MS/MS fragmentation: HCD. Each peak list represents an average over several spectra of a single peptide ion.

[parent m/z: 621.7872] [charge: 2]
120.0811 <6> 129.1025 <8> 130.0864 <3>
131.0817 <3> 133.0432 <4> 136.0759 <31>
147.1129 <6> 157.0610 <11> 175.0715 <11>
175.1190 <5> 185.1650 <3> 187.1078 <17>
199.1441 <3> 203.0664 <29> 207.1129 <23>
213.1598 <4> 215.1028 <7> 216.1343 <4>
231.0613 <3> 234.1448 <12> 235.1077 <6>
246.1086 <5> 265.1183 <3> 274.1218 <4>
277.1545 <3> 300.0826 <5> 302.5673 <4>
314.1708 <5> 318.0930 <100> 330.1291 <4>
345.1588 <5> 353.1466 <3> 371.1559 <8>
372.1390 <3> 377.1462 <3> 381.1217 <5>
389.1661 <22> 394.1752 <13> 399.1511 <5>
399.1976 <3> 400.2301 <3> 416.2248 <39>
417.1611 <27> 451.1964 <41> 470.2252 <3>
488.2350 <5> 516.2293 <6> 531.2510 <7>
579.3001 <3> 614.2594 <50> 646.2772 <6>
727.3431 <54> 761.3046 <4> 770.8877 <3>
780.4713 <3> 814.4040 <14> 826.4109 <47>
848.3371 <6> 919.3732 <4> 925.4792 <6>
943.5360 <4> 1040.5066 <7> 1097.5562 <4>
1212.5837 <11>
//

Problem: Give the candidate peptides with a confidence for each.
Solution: SDDVVLYGC[Carbamidomethyl]SK
Match confidence: 99%
Also possible: nothing close

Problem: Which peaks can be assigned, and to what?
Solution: 129.1025 [y1-H2O], 130.0864 [y1-NH3], 133.0432 [C(cam) immonium], 136.0759 [Y immonium], 147.1129 [y1], 175.0715 [a2], 185.1650 [internal VL-CO], 187.1078 [internal DV-CO], 199.1441 [internal VV], 203.0664 [b2], 213.1598 [internal VL], 215.1028 [internal DV], 216.1343 [y2-H2O], 231.0613 [internal DD], 234.1448 [y2], 277.1545 [internal LY], 300.0826 [b3-H2O], 314.1708 [internal DVV], 318.0930 [b3], 330.1291 [internal DDV], 377.1462 [y3-NH3], 381.1217 [internal YGC[Carbamidomethyl]], 389.1661 [a4], 394.1752 [y3], 399.1511 [b4-H2O], 417.1611 [b4], 451.1964 [y4], 488.2350 [a5], 516.2293 [b5], 614.2594 [y5], 727.3431 [y6], 826.4109 [y7], 925.4792 [y8], 1040.5066 [y9]

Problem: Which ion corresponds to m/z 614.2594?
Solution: Peak m/z 614.2594 -> y5: the last 5 residues (YGCSK), charge 1+.

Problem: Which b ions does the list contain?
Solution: b2, b3, b4 and b5.

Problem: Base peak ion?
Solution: The signal at m/z 318.0930 is annotated b3: the first 3 residues (SDD), charge 1+.

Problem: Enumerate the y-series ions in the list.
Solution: y1, y2, y3, y4, y5, y6, y7, y8 and y9.